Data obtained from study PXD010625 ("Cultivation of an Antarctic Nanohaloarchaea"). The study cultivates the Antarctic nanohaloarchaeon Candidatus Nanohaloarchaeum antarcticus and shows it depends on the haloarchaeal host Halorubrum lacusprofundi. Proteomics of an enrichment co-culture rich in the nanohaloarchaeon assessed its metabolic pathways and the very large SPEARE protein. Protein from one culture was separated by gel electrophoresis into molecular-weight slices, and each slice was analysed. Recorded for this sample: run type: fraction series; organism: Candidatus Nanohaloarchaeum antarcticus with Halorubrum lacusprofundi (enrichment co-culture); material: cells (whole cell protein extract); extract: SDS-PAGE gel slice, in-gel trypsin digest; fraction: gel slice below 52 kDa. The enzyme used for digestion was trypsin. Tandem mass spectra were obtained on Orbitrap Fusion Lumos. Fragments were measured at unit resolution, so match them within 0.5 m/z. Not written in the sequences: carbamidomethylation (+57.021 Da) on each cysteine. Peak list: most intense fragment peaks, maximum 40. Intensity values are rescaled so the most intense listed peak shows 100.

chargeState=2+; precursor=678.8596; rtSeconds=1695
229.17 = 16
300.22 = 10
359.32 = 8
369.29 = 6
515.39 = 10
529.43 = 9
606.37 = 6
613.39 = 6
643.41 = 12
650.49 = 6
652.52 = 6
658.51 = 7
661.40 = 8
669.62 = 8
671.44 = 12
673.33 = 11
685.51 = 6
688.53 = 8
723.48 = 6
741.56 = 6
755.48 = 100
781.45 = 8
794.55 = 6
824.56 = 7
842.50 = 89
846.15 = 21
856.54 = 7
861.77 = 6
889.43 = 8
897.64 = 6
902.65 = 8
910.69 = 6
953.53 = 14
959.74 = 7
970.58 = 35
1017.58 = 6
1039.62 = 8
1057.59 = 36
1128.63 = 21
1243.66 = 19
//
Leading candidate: IDASQSPEAVIAR - 99%
Share of listed intensity explained: 70%
Assignments:
755.48 y7
842.50 y8
1057.59 y10
970.58 y9
1128.63 y11
1243.66 y12
229.17 b2
953.53 y9-NH3
671.44 a7
515.39 b5
300.22 b3
529.43 y5
359.32 y3
1039.62 y10-H2O
658.51 y6
824.56 y8-H2O
613.39 y12-H2O^2